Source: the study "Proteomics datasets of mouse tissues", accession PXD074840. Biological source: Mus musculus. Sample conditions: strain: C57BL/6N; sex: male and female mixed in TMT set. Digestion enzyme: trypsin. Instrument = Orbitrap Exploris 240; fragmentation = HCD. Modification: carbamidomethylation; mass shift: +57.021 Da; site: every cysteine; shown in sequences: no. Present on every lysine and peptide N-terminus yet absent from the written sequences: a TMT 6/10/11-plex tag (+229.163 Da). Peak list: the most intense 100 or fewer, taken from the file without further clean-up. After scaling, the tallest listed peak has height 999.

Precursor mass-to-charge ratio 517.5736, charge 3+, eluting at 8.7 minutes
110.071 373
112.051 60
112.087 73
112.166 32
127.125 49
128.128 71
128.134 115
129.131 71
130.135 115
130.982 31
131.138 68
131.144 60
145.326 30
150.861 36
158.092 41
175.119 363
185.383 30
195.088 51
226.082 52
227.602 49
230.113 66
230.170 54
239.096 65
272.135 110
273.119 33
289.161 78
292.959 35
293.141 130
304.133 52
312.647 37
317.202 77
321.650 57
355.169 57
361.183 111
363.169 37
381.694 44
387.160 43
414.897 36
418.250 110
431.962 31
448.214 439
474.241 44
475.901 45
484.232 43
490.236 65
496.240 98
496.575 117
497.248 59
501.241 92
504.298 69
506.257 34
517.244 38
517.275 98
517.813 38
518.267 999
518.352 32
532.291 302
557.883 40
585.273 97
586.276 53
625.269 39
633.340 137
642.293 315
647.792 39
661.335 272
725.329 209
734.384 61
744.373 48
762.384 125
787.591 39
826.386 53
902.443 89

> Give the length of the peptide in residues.
A total of 12 residues.

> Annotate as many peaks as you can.
175.12 (y1 +R) | 361.18 (y3 +AD) | 448.21 (y4 +S) | 585.27 (y5 +H) | 293.14 (y5²⁺) | 642.29 (y6 +G) | 321.65 (y6²⁺) | 317.20 (b1 +S) | 418.25 (b2 +T) | 532.29 (b3 +N) | 661.34 (b4 +E) | 762.38 (b5 +T) | 158.09 (y1-NH3) | 272.14 (y2-H2O) | 273.12 (y2-NH3) | 625.27 (y6-NH3) | 312.65 (y6-H2O²⁺) | 725.33 (y7-CH4SO) | 744.37 (b5-H2O) | 902.44 (b7-CH4SO) | 504.30 (a3) | 633.34 (a4) | 734.38 (a5) | 496.24 (precursor-CH4SO³⁺) | 195.09 (internal GH) | 110.07 (imm. H) | 112.09 (imm. R-NH3) | 230.17 (whole tag) | 127.13 (tag reporter) | 128.13 (tag reporter) | 128.13 (tag reporter) | 129.13 (tag reporter) | 130.14 (tag reporter) | 131.14 (tag reporter) | 131.14 (tag reporter) | 496.58 (precursor-CH4SO³⁺ M+1) | 586.28 (y5 M+1)

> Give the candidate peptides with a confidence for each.
  STNETM(ox)GHSADR [secure, 99%]

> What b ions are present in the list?
b1, b2, b3, b4 and b5.

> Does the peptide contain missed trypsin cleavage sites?
The peptide contains none.